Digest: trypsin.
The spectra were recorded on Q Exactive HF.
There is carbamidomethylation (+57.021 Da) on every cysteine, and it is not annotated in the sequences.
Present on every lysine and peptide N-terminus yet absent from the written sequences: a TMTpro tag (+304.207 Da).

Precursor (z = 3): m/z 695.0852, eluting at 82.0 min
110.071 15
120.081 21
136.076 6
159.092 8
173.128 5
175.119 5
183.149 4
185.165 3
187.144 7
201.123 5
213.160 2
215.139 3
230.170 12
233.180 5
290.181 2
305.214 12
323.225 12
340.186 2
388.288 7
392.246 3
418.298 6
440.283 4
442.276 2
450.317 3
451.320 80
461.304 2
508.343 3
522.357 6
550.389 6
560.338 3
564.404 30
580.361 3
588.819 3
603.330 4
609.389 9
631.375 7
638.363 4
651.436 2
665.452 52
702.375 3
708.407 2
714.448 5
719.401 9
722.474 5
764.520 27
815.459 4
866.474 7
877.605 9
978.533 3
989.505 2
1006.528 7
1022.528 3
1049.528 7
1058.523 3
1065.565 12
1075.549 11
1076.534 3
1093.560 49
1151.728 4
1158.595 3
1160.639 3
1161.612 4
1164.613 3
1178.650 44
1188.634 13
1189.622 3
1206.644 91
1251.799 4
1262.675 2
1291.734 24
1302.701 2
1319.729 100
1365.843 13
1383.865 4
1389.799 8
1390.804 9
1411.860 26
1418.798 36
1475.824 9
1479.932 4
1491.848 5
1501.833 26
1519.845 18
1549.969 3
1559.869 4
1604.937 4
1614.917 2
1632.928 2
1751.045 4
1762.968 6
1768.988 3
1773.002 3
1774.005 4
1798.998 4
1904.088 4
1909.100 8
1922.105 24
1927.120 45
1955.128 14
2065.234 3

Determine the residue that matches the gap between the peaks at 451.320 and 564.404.
Taking the difference yields 113.084, in agreement with leucine or isoleucine (L/I), residue mass 113.084.

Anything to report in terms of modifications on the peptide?
None.

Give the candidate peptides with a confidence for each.
REEWTSLLVTIK
How sure: 99%

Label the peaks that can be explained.
W immonium = 159.092 | internal SL-CO = 173.128 | internal LV-CO = 185.165 | internal TI-CO = 187.144 | internal SL = 201.123 | internal LV = 213.160 | internal TI = 215.139 | whole tag = 305.214 | y1 = 451.320 | y2 = 564.404 | y3 = 665.452 | b3-NH3 = 702.375 | b3 = 719.401 | y4 = 764.520 | y5 = 877.605 | a5 = 978.533 | b5-NH3 = 989.505 | b5 = 1006.528 | a6 = 1065.565 | b6-H2O = 1075.549 | b6-NH3 = 1076.534 | b6 = 1093.560 | a7 = 1178.650 | b7-H2O = 1188.634 | b7-NH3 = 1189.622 | b7 = 1206.644 | a8 = 1291.734 | b8-NH3 = 1302.701 | b8 = 1319.729 | a9 = 1390.804 | b9 = 1418.798 | a10 = 1491.848 | b10-H2O = 1501.833 | b10 = 1519.845 | y11-H2O = 1604.937 | b11-H2O = 1614.917 | b11 = 1632.928

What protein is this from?
GATOR1 complex protein DEPDC5 (Depdc5, A0A8I5YBC5), residues 264 to 275.

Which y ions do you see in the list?
y1, y2, y3, y4 and y5.

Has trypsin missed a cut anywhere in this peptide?
Missed sites: 1, after R1.